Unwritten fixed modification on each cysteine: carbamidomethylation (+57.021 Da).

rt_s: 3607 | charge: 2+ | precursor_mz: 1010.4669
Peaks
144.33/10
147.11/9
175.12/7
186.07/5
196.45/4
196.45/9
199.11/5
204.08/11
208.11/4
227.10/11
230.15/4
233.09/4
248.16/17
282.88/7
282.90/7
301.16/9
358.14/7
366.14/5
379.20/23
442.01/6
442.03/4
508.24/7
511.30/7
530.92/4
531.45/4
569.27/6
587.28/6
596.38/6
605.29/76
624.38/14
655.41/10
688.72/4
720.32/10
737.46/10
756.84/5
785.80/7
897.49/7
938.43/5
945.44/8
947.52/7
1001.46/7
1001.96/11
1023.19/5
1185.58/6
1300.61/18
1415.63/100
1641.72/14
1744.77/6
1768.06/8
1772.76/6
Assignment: SGRPIILCCQDDPEMTK (99%)
Formula: C82H138N24O29S3; Theoretical neutral mass: 2018.9224 Da; Mass error: -1.5 ppm; Matched intensity: 73%; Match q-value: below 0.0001; Taxon: Sparus aurata; Precursor neutral mass: 2018.919 Da; Order taken from the database: S1-R3, P4-I5, C9-Q10
Fragment ions: y1 147.11; internal PE-CO 199.11; internal PE 227.10; y2-H2O 230.15; internal MT 233.09; y2 248.16; b3 301.16; internal PEM 358.14; y3 379.20; y4 508.24; b5 511.30; y5-H2O 587.28; a6 596.38; y5 605.29; b6 624.38; y6 720.32; b7 737.46; b13^2+ 756.84; b8 897.49; parent-H2O^2+ 1001.46; parent-NH3^2+ 1001.96; b10 1185.58; b11 1300.61; b12 1415.63; b14 1641.72; a15 1744.77; b15 1772.76

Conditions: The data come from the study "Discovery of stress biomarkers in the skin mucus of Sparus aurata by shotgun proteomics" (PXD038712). This one is from Sparus aurata. The sample: material: skin mucus; treatment: hypoxia. The sample was digested using trypsin. MS/MS acquired on Q Exactive.